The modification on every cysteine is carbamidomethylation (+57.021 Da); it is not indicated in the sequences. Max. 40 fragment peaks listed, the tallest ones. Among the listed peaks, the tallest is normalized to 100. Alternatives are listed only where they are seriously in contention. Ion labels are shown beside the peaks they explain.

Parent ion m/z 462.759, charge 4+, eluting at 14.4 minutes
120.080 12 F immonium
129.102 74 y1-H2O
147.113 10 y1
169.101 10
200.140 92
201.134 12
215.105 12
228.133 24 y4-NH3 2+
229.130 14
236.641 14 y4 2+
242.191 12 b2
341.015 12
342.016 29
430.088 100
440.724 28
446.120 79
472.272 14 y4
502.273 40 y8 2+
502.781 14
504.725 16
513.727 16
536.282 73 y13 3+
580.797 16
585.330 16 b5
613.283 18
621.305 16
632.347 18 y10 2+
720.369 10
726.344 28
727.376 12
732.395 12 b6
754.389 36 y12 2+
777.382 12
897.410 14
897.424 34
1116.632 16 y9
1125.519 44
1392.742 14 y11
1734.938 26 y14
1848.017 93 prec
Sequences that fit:
1) LKVDEFITHRHPLDK (high, 99%)
PTMs: none
Molecular formula: C84H134N24O23
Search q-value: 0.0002

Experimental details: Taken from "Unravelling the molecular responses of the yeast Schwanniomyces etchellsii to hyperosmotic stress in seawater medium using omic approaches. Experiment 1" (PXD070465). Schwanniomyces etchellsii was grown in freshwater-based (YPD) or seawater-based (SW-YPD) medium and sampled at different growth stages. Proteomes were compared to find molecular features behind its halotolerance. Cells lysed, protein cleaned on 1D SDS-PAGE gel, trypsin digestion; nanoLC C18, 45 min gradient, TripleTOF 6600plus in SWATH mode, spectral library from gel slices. Sample details: organism: Schwanniomyces etchellsii; strain: CECT 11406; material: yeast cells. For digestion, trypsin was used. The spectra were recorded on TripleTOF 6600+.